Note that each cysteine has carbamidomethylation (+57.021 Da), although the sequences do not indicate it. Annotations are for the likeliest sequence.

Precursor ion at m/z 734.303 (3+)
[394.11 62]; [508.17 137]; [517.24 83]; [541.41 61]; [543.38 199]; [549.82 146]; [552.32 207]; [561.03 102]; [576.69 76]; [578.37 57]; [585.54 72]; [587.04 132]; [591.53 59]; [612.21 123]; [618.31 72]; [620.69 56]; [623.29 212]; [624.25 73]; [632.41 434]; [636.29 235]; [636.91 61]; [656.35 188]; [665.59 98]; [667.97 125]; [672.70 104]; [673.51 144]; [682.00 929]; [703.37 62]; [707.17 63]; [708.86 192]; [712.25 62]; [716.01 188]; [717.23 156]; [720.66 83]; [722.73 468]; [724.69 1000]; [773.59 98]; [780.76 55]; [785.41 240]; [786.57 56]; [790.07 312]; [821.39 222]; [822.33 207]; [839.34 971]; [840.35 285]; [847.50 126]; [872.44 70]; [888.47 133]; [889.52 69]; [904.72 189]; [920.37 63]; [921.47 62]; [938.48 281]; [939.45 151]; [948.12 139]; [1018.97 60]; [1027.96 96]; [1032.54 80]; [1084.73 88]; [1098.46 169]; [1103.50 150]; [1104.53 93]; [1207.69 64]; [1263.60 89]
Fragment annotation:
- y3, 394.11
- y4, 508.17
- b4 or b9-H2O++, 543.38
- y9++, 549.82
- b9++, 552.32
- y10++, 585.54
- y5, 623.29
- y5 iso1, 624.25
- b10++, 632.41
- b5, 656.35
- y11++, 665.59
- b11++, 682.00
- y12++, 708.86
- y13++, 773.59
- b6, 785.41
- b6 iso1, 786.57
- b13++, 790.07
- y7, 839.34
- y7 iso1, 840.35
- b14++, 847.50
- b7, 872.44
- b15++, 904.72
- y8-H2O, 920.37
- y8, 938.48
- y8 iso1, 939.45
- b16++, 948.12
- b17-H2O++, 1018.97
- b17++, 1027.96
- b8, 1032.54
- y9, 1098.46
- b9, 1103.50
- b9 iso1, 1104.53
- b10, 1263.60
Rank 1: REQELESCACVDTDNSCK (prob. 0.99)
Mods: only the fixed ones; Chemical formula: C83H137N27O37S3; Explained intensity: 60%; Bonds covered: 12 of 17; Protein: Disintegrin and metalloproteinase domain-containing protein 17 (Adam17, Q9Z0F8); Location: 584-601; Residues whose order the peaks leave open: R1-L5, D12-T13

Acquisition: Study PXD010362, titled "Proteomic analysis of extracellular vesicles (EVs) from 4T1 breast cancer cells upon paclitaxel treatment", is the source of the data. Source organism: Mus musculus. Experimental condition: strain: 4T1; material: extracellular vesicles; treatment: vehicle (cremophor); time: 72 h; medium: EV-depleted medium with 5% FBS. Measurements were performed with LTQ Orbitrap Elite as the instrument. Low-resolution MS/MS; allow 0.5 m/z on fragment masses.